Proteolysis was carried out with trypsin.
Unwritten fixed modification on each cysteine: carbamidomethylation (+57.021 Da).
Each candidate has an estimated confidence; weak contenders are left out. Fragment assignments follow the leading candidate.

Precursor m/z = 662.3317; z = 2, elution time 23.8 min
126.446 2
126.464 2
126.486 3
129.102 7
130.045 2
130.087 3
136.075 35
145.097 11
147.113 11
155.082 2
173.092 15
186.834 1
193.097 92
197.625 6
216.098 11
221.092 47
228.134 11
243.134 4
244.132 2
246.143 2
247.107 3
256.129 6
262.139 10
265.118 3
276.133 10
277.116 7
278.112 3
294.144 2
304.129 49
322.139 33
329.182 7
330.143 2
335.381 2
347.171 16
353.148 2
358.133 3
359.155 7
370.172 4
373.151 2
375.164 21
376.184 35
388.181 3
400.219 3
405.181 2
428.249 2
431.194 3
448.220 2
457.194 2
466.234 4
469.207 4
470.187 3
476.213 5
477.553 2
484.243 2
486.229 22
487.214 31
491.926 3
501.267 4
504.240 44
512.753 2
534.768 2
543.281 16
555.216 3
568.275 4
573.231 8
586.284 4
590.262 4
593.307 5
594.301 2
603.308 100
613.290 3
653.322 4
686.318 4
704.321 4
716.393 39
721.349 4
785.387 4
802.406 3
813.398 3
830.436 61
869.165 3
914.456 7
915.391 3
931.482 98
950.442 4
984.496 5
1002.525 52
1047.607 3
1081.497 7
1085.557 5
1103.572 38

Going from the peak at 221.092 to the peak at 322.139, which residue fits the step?
The gap equals 101.047 and corresponds to threonine (T), which has a residue mass of 101.048.

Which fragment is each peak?
147.11: y1 +K, 262.14: y2 +D, 376.18: y3 +N, 504.24: y4 +Q, 603.31: y5 +V, 716.39: y6 +I, 830.44: y7 +N, 931.48: y8 +T, 1002.53: y9 +A, 1103.57: y10 +T, 221.09: b2 +GY, 322.14: b3 +T, 721.35: b7, 129.10: y1-H2O, 130.09: y1-NH3, 244.13: y2-H2O, 359.16: y3-NH3, 486.23: y4-H2O, 487.21: y4-NH3, 586.28: y5-NH3, 914.46: y8-NH3, 1085.56: y10-H2O, 543.28: y10-H2O²⁺, 304.13: b3-H2O, 375.16: b4-H2O, 476.21: b5-H2O, 590.26: b6-H2O, 704.32: b7-NH3, 802.41: b8-H2O, 193.10: a2, 294.14: a3, 653.32: p-H2O²⁺, 145.10: TA-CO internal, 155.08: TA-H2O internal, 173.09: TA internal, 216.10: TN internal, 228.13: NI internal, 247.11: YT-H2O internal, 265.12: YT internal, 329.18: TNI internal, 358.13: QND internal, 388.18: TATN internal, 400.22: ATNI internal, 428.25: TNIV internal, 136.08: Y immonium

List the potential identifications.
{"GYTATNIVQNDK": "very strong"}

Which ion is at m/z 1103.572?
m/z: 1103.572 | Ion: y10 | Description: the last 10 residues (TATNIVQNDK), charge 1+